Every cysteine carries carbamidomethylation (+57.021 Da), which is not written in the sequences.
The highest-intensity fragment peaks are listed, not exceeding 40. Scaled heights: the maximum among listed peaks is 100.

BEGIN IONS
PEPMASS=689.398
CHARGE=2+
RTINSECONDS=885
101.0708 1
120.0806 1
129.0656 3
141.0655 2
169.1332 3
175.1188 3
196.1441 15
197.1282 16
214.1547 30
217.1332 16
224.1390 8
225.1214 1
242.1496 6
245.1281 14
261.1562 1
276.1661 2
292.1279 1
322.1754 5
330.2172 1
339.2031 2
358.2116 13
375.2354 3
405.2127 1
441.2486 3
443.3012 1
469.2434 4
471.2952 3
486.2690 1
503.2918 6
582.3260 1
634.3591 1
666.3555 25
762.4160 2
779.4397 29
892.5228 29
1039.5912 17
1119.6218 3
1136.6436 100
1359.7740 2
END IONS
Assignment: QLPFLLYQVTR (very strong)
Modifications: none | Calculated mass: 1376.7816 Da | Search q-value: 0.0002 | Order not fixed by the main ion series: Q1-L2
Fragment ions: 101.0708: a1+, 120.0806: imm. F, 175.1188: y1+, 214.1547: a2+, 217.1332: internal PF-CO, 224.1390: b2-H2O+, 225.1214: b2-NH3+, 242.1496: b2+, 245.1281: internal PF, 276.1661: y2+, 292.1279: internal YQ, 322.1754: b3-NH3+, 339.2031: b3+, 358.2116: y3-NH3+, 375.2354: y3+, 405.2127: internal LYQ, 469.2434: b4-NH3+, 471.2952: internal LPFL, 486.2690: b4+, 503.2918: y4+, 582.3260: b5-NH3+, 634.3591: internal PFLLY, 666.3555: y5+, 762.4160: y6-NH3+, 779.4397: y6+, 892.5228: y7+, 1039.5912: y8+, 1119.6218: y9-NH3+, 1136.6436: y9+

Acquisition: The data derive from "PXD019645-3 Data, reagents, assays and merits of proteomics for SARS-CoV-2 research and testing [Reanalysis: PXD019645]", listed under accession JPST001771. Experimental condition: material: cells. Digestion: trypsin. Data acquired on Orbitrap Fusion Lumos.